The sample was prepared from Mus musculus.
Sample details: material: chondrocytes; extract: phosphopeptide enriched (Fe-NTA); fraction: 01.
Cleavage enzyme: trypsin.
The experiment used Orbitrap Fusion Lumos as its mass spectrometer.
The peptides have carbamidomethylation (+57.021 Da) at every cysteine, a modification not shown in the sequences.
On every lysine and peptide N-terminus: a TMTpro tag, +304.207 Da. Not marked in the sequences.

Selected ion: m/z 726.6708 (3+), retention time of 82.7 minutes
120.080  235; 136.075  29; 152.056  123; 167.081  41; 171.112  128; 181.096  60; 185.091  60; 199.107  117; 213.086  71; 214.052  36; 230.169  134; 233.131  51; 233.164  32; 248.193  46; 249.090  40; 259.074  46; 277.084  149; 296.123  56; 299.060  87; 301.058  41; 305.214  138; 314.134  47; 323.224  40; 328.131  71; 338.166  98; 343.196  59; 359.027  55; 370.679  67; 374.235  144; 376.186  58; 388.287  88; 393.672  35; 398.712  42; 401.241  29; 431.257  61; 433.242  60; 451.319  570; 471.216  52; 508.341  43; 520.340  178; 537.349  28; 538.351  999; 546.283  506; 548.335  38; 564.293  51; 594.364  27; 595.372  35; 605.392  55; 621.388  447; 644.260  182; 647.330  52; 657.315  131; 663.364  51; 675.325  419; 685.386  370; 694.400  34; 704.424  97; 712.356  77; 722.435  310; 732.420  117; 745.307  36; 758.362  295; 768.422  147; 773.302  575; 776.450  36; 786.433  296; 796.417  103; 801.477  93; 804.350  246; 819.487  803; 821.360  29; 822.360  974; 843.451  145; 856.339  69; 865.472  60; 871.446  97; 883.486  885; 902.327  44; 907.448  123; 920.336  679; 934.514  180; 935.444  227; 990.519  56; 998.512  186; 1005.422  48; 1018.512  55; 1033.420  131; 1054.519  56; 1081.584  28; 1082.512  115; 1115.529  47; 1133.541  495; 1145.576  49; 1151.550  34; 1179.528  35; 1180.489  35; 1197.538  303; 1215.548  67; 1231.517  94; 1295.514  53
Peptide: S[Phospho]GDEM[Oxidation]IFDPTM[Oxidation]SK
Match confidence: confident, 99%
Mods: phosphorylation on S1, oxidation on M5 and oxidation on M11
Theoretical neutral mass: 2176.9919 Da
Share of listed intensity explained: 73%
Bond coverage: 10 of 12
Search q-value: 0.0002
From protein: Eukaryotic translation initiation factor 2 subunit 2 (Eif2s2, Q99L45)
Organism: Mus musculus
Neutral mass: 2176.991 Da
Order not fixed by the main ion series: S1-D3
Peak labels: y2 = 538.351, b5-H3PO4 = 822.360, y5 = 883.486, y5-CH4SO = 819.487, b5 = 920.336, b4 = 773.302, y1 = 451.319, b3-H3PO4 = 546.283, y3-CH4SO = 621.388, b4-H3PO4 = 675.325, y3 = 685.386, y4-CH4SO = 722.435, b8-H3PO4 = 1197.538, y4 = 786.433, imm. F = 120.080, b6-H3PO4 = 935.444, y6 = 998.512, b3 = 644.260, y6-CH4SO = 934.514, y2-H2O = 520.340, EM[Oxidation] internal = 277.084, y4-H2O = 768.422, tag ion = 305.214, b6 = 1033.420, PT-CO internal = 171.112, PT internal = 199.107, b7-H3PO4 = 1082.512, b8-CH4SO = 1231.517, DP internal = 213.086, b5-CH4SO = 856.339, b2-H3PO4 = 431.257, PT-H2O internal = 181.096, y5-H2O^2 = 433.242, DP-CO internal = 185.091, y5-H2O = 865.472, y3^2 = 343.196, IFD internal = 376.186, DPT-H2O internal = 296.123, b8 = 1295.514, y7-H2O^2 = 564.293, y7 = 1145.576, a6 = 1005.422, DPT internal = 314.134, EM[Oxidation]-H2O internal = 259.074, b5-H2O = 902.327, TM[Oxidation] internal = 249.090, a4 = 745.307, b7 = 1180.489, y7-CH4SO = 1081.584